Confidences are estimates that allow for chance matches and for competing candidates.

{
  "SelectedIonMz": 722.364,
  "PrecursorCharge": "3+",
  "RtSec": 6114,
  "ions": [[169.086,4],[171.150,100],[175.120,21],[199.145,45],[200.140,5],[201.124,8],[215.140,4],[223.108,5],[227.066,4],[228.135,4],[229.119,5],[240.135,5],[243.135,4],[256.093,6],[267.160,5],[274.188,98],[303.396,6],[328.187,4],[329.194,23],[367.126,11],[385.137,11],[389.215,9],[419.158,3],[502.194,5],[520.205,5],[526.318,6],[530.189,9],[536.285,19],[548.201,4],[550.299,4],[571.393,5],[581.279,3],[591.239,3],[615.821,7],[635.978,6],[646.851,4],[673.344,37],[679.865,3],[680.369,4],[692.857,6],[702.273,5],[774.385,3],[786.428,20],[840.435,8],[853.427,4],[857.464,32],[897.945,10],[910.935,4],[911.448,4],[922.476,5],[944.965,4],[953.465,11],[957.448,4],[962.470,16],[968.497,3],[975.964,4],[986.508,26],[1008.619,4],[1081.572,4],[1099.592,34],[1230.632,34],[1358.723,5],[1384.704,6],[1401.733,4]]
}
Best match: VVENGTYK(fo)M(ox)LEALHFDVR
Conf.: 65%
Not ruled out: VVENGT(fo)YKM(ox)LEALHFDVR, probability 20%; something unlisted, probability 15%
The site of the modification is ambiguous.
Peak identities under the best match: 175.120: y1; 274.188: y2; 389.215: y3; 536.285: y4; 673.344: y5; 786.428: y6; 857.464: y7; 986.508: y8; 1099.592: y9; 550.299: y9^2; 199.145: b2; 328.187: b3; 840.435: y7-NH3; 968.497: y8-H2O; 1384.704: y11-H2O; 692.857: y11-H2O^2; 774.385: y12-H2O^2; 853.427: y14-H2O^2; 910.935: y15-NH3^2; 171.150: a2; 201.124: int(VE-CO); 215.140: int(LE-CO); 229.119: int(VE); 243.135: int(LE)

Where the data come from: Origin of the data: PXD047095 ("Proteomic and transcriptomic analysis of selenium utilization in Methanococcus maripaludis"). The analysed material came from Methanococcus maripaludis. Experimental condition: strain: JJ (DSM 2067); genome: CP026606; material: cells; medium: McSe medium. For digestion, trypsin was used. Fragmentation: HCD; instrument: Q Exactive.